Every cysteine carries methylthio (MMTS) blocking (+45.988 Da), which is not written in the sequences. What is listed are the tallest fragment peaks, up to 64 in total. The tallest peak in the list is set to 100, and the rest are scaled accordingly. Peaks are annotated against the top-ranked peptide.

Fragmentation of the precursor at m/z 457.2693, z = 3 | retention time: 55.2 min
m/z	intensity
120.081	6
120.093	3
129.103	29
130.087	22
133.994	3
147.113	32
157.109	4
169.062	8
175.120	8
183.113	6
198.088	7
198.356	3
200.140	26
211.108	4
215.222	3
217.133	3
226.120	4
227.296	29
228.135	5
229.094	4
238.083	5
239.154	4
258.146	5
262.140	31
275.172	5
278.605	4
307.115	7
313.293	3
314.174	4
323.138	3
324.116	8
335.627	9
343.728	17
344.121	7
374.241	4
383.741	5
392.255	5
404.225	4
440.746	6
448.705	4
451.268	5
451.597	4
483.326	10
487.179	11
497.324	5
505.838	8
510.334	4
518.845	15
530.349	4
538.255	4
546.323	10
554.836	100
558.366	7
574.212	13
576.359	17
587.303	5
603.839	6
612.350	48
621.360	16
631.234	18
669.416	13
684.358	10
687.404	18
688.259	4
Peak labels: 147.11 [y1 +K], 262.14 [y2 +D], 587.30 [y5 +PLD], 684.36 [y6 +P], 530.35 [b4], 343.73 [b5++ +R], 392.26 [b6++ +P], 497.32 [b8++ +PL], 554.84 [b9++ +D], 612.35 [b10++ +D], 129.10 [y1-H2O], 130.09 [y1-NH3], 669.42 [b5-NH3], 383.74 [b6-NH3++], 546.32 [b9-NH3++], 603.84 [b10-NH3++], 451.27 [precursor-H2O+++], 451.60 [precursor-NH3+++], 538.26 [int PPLDD], 120.08 [F immonium]
Possible identities:
#1 RFILRPPLDDK (very high, 99%)
PTMs: none | Share of listed intensity explained: 51% | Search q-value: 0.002 | Precursor neutral mass: 1368.786 Da

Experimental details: The sample was prepared from Arabidopsis thaliana. Conditions of this sample: strain: Col-0; material: seedlings, 7-day-old; extract: streptavidin pull-down of biotinylated proteins, on-bead trypsin digest. Cleavage enzyme: trypsin. The mass spectrometer used was Orbitrap Exploris 480, with HCD as the fragmentation method.